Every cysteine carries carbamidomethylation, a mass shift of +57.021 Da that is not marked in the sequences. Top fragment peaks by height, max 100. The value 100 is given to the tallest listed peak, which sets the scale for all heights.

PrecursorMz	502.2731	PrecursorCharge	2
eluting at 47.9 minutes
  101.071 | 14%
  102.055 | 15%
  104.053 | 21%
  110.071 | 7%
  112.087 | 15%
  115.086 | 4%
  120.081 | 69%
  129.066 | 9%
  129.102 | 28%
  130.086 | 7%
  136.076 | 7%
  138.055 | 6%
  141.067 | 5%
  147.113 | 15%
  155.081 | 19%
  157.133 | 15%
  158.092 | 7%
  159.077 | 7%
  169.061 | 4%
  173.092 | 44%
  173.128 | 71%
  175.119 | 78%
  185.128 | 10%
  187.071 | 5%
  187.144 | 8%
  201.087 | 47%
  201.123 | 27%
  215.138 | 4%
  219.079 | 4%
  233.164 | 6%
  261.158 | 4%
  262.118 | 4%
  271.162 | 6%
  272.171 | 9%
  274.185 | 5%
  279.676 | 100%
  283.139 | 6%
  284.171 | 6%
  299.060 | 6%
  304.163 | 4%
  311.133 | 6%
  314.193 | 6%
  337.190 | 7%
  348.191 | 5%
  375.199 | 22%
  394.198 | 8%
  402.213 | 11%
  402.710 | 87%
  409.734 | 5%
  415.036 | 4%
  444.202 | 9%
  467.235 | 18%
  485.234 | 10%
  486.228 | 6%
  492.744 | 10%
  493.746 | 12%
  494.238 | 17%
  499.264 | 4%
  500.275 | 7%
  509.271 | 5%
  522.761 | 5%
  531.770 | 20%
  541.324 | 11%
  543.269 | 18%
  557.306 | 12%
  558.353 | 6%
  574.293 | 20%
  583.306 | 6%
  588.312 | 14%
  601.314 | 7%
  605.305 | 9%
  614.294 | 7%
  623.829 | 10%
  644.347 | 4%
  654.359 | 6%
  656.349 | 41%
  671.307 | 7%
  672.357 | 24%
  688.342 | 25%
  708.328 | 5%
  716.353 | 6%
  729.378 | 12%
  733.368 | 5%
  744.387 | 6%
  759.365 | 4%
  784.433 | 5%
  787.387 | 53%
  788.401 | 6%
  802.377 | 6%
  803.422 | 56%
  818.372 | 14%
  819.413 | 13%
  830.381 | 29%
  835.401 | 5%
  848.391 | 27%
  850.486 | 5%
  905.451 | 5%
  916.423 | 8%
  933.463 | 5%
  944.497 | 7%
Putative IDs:
- TVFIVCHK, 0.99
Elemental formula: C46H74N12O11S
Mass error: -0.4 ppm
Intensity explained: 24%
Bond coverage: 6 of 7
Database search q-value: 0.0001
Peak identities:
110.071 → imm H
120.081 → imm F
129.102 → y1-H2O
130.086 → y1-NH3
147.113 → y1
173.128 → a2
201.123 → b2
284.171 → y2
348.191 → b3
402.213 → y6++
444.202 → y3
543.269 → y4
656.349 → y5
803.422 → y6
Another precursor seems to contribute: KEIETAFNAQAER (3+), giving y1 175.119, y2 304.163, y3 375.199, y5 574.293, b5 601.314, b6 672.357, y7 835.401, b8 933.463

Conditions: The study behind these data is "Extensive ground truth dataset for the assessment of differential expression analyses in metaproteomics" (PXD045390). Digestion of the proteins employed trypsin. Instrument: Orbitrap Exploris 480; fragmentation: HCD.